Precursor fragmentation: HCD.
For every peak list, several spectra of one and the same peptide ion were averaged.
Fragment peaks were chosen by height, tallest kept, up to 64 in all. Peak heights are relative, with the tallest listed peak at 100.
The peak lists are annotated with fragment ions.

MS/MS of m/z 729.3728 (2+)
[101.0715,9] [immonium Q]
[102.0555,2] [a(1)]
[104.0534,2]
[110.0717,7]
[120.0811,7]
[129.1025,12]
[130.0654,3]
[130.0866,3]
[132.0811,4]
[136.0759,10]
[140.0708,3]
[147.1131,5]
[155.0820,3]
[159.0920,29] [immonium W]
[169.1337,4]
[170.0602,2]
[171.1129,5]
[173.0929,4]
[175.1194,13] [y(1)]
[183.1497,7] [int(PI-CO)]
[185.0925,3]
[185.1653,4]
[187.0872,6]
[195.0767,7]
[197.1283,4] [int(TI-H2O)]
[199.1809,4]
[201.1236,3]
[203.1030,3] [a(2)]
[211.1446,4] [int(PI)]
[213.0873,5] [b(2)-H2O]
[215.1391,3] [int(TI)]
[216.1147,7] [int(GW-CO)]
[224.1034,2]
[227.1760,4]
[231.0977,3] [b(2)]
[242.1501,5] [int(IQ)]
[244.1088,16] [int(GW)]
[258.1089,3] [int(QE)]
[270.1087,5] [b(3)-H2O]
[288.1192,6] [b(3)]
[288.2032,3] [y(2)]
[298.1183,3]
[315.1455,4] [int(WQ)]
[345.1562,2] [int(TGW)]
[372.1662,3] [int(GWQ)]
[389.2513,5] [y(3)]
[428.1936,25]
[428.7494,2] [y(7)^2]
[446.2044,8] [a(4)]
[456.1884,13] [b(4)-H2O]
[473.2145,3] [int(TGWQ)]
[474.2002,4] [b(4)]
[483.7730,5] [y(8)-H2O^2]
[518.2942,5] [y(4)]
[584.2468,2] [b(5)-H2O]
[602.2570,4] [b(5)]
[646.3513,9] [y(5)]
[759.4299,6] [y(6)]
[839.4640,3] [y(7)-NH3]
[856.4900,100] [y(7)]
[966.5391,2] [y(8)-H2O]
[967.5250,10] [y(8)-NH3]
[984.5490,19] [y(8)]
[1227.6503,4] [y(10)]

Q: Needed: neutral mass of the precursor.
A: Using (m/z − 1.00728) × 2, the mass is 1456.731 Da.

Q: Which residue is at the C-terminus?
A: Arginine, written R.

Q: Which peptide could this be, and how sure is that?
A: ETGWQPIQETIR
Probability correct: 0.99

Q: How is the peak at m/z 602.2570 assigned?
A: m/z 602.2570 is b(5): the first 5 residues (ETGWQ), charge 1+.